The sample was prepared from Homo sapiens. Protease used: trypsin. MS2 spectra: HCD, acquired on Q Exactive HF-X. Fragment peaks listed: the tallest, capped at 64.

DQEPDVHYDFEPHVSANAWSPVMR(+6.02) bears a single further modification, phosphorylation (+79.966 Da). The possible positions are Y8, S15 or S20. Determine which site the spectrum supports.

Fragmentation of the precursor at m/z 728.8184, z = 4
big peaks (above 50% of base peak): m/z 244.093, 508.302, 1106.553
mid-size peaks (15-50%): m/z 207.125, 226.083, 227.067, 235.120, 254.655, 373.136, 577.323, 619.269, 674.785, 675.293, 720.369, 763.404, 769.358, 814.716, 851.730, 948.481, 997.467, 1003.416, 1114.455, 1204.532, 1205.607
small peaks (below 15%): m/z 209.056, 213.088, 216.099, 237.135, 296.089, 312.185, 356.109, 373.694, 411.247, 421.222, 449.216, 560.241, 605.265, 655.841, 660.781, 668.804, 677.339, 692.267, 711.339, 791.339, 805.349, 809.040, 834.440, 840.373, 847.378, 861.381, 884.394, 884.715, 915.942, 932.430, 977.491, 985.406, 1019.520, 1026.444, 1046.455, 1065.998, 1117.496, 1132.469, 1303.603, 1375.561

A modification at S20 accounts for y5 at 675.293, y6 at 861.381 and b18(2+) at 1026.444, whereas one at S15 does not. Evidence: y5 at 675.293, y13(2+) at 769.358 and y10 at 1204.532. Fits S20. Does not fit Y8. The site turns out to be S20: DQEPDVHYDFEPHVSANAWS(+79.97)PVMR(+6.02).

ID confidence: 0.99
Explained peaks: int. PH-28 (207.125) | int. PD (213.088) | a2 (216.099) | b2-18 (226.083) | b2-17 (227.067) | int. PH (235.120) | int. VH (237.135) | b2 (244.093) | y4(2+) (254.655) | b3-17 (356.109) | b3 (373.136) | y3 (411.247) | int. PHVS (421.222) | int. PDVH (449.216) | y4 (508.302) | y5-98 (577.323) | y5 (675.293) | y13-98(2+) (720.369) | y6-98 (763.404) | y13(2+) (769.358) | y7-98 (834.440) | y21(3+) (847.378) | y6 (861.381) | y16-98(2+) (915.942) | y8-98 (948.481) | y17-98(2+) (997.467) | y9-98 (1019.520) | b18(2+) (1026.444) | y8 (1046.455) | y18-98(2+) (1065.998) | y10-98 (1106.553) | y9 (1117.496) | y10 (1204.532) | y11-98 (1205.607) | y11 (1303.603) | b11 (1375.561)